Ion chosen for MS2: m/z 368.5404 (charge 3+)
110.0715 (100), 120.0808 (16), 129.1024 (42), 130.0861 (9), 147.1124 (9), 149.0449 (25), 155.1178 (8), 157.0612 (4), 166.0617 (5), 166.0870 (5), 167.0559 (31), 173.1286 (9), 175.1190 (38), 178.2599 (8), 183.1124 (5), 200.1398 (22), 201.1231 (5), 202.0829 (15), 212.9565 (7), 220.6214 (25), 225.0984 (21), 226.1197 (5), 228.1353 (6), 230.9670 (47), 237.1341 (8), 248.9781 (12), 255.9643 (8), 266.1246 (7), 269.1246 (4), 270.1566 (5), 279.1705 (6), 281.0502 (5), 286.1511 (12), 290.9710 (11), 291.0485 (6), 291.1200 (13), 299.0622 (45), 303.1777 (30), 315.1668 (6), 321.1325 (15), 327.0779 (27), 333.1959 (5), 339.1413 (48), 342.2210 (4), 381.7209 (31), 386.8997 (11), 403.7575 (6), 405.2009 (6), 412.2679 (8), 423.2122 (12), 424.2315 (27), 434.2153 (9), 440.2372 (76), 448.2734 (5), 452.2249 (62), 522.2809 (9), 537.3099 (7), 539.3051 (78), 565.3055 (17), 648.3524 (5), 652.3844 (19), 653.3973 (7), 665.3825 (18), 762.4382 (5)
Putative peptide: HSNLIVHQR (probable)
Precursor mass error: -0.2 ppm
Cleavages seen: 7 of 8
Observed mass: 1102.599 Da
Stretches of unproven order: H1-S2
Annotation:
immonium H	110.0715
y4	539.3051
y3	440.2372
b4	452.2249
b3	339.1413
y1	175.1190
y2	303.1777
a4	424.2315
y3^2+	220.6214
internal-NL-CO	200.1398
b2	225.0984
y5	652.3844
b5	565.3055
internal-SN	202.0829
b3-H2O	321.1325
y2-NH3	286.1511
y3-NH3	423.2122
y4-NH3	522.2809
b4-H2O	434.2153
internal-VH	237.1341
internal-HQ	266.1246
internal-SNL	315.1668
internal-NL	228.1353
y4^2+	270.1566

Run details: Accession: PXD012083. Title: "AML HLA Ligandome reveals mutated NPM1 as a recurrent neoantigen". The sample was prepared from Homo sapiens. Sample details: clinical group: acute myeloid leukemia; extract: HLA-bound peptides (immunoprecipitation). Note that the peptides were measured with no protease digestion. Peptides were fragmented with HCD.